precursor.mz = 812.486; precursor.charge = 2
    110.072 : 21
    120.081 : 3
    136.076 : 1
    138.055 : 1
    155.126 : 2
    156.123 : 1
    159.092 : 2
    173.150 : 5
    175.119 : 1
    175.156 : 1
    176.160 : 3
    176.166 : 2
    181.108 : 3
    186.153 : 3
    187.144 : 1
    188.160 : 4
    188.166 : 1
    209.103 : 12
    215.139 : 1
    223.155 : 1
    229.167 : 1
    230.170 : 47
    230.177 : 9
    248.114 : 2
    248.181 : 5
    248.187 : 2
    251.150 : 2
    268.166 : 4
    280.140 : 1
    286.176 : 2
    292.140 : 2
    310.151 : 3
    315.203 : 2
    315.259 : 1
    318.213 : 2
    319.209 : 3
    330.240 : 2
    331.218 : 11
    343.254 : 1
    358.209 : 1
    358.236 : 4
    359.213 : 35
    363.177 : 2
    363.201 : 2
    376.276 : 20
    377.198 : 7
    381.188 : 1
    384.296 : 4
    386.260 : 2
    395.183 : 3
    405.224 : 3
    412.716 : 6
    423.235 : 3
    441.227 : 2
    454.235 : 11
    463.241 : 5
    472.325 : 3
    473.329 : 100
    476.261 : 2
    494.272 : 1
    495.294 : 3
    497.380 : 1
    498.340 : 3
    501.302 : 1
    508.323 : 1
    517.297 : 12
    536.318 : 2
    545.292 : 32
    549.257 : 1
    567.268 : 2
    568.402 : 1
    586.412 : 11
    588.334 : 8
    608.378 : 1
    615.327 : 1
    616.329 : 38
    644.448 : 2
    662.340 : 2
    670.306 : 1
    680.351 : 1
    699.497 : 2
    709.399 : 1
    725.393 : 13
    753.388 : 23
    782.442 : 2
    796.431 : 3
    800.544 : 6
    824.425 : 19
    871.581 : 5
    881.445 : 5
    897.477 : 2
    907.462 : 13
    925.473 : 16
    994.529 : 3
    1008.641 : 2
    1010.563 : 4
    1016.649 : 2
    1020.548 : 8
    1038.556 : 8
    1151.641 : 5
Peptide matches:
#1 [TMT6plex]-EWAHATIIPK[TMT6plex] (99%)
PTMs: a TMT 6/10/11-plex tag on the N-terminus and a TMT 6/10/11-plex tag on K10
Formula: C71[13C]8H124N16[15N]2O18
Intensity explained: 80%
Bonds covered: 9 of 9
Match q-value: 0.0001
Neutral mass: 1622.957 Da
Peak annotations: y1 at 376.28, y2 at 473.33, y3 at 586.41, y4 at 699.50, y5 at 800.54, y6 at 871.58, y7 at 1008.64, b1 at 359.21, b2 at 545.29, b3 at 616.33, b4 at 753.39, b5 at 824.43, b5 2+ at 412.72, b6 at 925.47, b6 2+ at 463.24, b7 at 1038.56, b8 at 1151.64, y3-H2O at 568.40, b6-H2O at 907.46, b6-H2O 2+ at 454.24, b7-H2O at 1020.55, a1 at 331.22, a2 at 517.30, a3 at 588.33, a4 at 725.39, a5 at 796.43, a6 at 897.48, a7 at 1010.56, int AH-CO at 181.11, int TI-CO at 187.14, int AH at 209.10, int TI at 215.14, int ATI-H2O at 268.17, int AHA at 280.14, int ATI at 286.18, int HAT-H2O at 292.14, int HAT at 310.15, int AHAT at 381.19, int WAH at 395.18, int HATI at 423.24, immonium H at 110.07, immonium W at 159.09, cleaved tag at 230.17

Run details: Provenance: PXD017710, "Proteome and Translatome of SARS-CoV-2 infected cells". organism=Homo sapiens. Sample conditions: run type: fraction series; material: cells; fraction: 8. For digestion, trypsin was used. Fragmentation by HCD; spectra measured on Q Exactive HF.